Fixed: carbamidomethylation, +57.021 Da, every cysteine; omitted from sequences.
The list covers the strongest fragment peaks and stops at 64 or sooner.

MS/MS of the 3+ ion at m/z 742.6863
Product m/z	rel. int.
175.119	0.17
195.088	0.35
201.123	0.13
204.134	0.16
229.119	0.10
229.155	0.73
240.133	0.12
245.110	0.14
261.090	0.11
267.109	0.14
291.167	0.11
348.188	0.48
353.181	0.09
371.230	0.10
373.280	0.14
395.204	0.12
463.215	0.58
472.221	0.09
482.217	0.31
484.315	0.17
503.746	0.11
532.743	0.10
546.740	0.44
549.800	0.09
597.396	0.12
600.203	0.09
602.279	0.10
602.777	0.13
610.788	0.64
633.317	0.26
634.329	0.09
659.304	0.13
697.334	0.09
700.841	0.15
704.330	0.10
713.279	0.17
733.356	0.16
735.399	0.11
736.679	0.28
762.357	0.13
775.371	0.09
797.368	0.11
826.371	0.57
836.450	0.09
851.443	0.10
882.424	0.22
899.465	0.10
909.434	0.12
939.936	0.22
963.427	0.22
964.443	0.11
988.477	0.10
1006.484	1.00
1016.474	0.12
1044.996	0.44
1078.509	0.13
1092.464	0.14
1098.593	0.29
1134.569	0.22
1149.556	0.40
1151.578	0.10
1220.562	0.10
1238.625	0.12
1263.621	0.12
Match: HGMNCLLHEKPFEGIN[+0.9840]GSGK
How sure: 99%
Next best: -
Chemical formula: C95H148N28O30S2
Calculated mass: 2225.0358 Da
Explained intensity: 68%
Bond coverage: 15 of 19
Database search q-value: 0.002
Order not fixed by the main ion series: M3-C5, G14-I15, G19-K20
Peak annotations:
195.09	b2+
201.12	int IN[+0.9840]-CO
204.13	y2+
229.12	int IN[+0.9840]
267.11	int HE
291.17	y3+
348.19	y4+
395.20	int HEK
463.22	y5+
482.22	b8++
503.75	y10++
546.74	b9++
600.20	b5+
602.28	b10-NH3++
602.78	b10-NH3++ isotope
610.79	b10++
633.32	y7+
659.30	int PFEGIN[+0.9840]
700.84	y13++
713.28	b6+
736.68	parent-H2O+++
762.36	y8+
797.37	b13++
826.37	b7+
882.42	b15++
909.43	y9+
939.94	b16++
963.43	b8+
988.48	y10-H2O+
1006.48	y10+
1016.47	y18++
1045.00	y19++
1092.46	b9+
1134.57	y11+
1220.56	b10+
1263.62	y12+

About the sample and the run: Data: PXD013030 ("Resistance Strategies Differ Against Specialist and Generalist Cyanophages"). Sample details: organism: Synechococcus; treatment: cyanophage infection. Digested with trypsin. Mass spectrometer: Q Exactive. Fragmentation method: HCD.